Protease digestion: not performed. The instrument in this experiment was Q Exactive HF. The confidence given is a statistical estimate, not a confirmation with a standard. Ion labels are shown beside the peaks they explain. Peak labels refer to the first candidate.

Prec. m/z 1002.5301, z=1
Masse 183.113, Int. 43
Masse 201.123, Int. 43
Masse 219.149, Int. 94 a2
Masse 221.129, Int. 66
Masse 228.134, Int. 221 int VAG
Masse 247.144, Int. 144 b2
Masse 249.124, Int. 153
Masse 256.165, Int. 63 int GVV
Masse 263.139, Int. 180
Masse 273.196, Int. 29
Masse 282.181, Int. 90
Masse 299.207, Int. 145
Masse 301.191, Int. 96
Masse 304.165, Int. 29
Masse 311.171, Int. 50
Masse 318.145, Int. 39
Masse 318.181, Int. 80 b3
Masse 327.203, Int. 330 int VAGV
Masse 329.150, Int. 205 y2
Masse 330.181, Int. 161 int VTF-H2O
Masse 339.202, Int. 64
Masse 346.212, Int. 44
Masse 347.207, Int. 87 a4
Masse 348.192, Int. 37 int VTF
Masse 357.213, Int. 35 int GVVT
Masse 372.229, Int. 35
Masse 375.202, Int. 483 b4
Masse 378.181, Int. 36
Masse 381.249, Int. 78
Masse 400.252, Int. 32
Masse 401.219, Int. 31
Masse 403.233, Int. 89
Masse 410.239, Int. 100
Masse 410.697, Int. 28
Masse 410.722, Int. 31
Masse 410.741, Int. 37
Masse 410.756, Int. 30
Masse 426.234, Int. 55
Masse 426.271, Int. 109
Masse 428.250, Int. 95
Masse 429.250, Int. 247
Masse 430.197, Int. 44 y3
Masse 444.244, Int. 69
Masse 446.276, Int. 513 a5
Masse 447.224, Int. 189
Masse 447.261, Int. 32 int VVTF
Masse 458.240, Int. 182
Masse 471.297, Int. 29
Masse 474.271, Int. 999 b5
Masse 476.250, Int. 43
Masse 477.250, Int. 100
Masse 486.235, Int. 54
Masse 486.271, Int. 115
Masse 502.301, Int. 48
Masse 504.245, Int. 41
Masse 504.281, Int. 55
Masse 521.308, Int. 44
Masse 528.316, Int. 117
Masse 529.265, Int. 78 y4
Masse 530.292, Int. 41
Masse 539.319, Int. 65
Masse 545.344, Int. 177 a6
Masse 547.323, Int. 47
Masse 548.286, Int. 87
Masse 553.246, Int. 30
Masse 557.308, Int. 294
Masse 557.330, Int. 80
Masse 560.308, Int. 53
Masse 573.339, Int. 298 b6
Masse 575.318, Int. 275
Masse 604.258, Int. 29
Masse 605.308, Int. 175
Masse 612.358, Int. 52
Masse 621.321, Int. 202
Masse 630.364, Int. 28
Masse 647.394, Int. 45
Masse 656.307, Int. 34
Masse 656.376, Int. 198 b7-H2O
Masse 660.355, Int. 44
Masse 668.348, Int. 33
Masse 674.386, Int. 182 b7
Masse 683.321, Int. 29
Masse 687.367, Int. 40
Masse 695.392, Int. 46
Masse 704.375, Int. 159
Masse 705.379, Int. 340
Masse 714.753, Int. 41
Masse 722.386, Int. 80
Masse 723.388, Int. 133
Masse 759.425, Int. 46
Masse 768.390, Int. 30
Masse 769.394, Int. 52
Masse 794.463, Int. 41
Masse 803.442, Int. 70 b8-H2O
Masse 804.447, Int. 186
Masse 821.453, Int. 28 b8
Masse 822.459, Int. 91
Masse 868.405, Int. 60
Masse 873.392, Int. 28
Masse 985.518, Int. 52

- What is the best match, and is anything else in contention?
  FVAGVVTFY
Confidence in the match: confident

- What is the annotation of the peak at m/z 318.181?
  At m/z 318.181: b3, corresponding to the first 3 residues (FVA), charge 1+.

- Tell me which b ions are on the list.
  b2, b3, b4, b5, b6, b7 and b8.

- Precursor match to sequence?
  Using the theoretical m/z of 1002.5295, one obtains an error of +0.6 ppm.

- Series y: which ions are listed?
  y2, y3 and y4.